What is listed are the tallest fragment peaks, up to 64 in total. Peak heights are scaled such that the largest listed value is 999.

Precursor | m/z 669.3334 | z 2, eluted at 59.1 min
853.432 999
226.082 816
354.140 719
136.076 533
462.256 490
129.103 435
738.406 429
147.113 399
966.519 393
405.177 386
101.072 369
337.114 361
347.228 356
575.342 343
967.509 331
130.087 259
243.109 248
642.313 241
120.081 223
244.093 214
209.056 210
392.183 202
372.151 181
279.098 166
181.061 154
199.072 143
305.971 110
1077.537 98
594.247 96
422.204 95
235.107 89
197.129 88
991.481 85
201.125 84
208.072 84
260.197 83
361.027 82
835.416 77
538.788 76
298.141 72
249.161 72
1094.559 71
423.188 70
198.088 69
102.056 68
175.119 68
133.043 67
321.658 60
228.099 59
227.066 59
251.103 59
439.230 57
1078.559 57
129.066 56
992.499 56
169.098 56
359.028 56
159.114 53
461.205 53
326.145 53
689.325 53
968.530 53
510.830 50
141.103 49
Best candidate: ENQIDYIN(+0.98)SIK
Estimated confidence: 99%
PTMs: deamidation on N8
Formula: C58H92N14O22
Error: +0.9 ppm
Matched intensity: 67%
Backbone bonds with an ion: 9 of 10
Protein: Phosphoglucomutase (pgm, Q186D0)
Location: 481-491
Protein's organism: Clostridioides difficile
Annotated peaks: 101.072 imm(Q); 102.056 a1+; 129.103 y1-H2O+; 130.087 y1-NH3+; 136.076 imm(Y); 147.113 y1+; 201.125 internal SI; 226.082 b2-H2O+; 227.066 b2-NH3+; 243.109 internal NQ; 244.093 b2+; 251.103 internal DY-CO; 260.197 y2+; 279.098 internal DY; 347.228 y3+; 354.140 b3-H2O+; 372.151 b3+; 392.183 internal IDY; 462.256 y4+; 538.788 y9-H2O++; 575.342 y5+; 738.406 y6+; 835.416 y7-H2O+; 853.432 y7+; 966.519 y8+; 1077.537 y9-NH3+

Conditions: Material from Clostridioides difficile 630 was analysed. Recorded for this sample: strain: 630; material: spores; extract: total spore proteins, urea 8 M. Digested with trypsin. Precursors were fragmented using HCD; instrument: Q Exactive HF.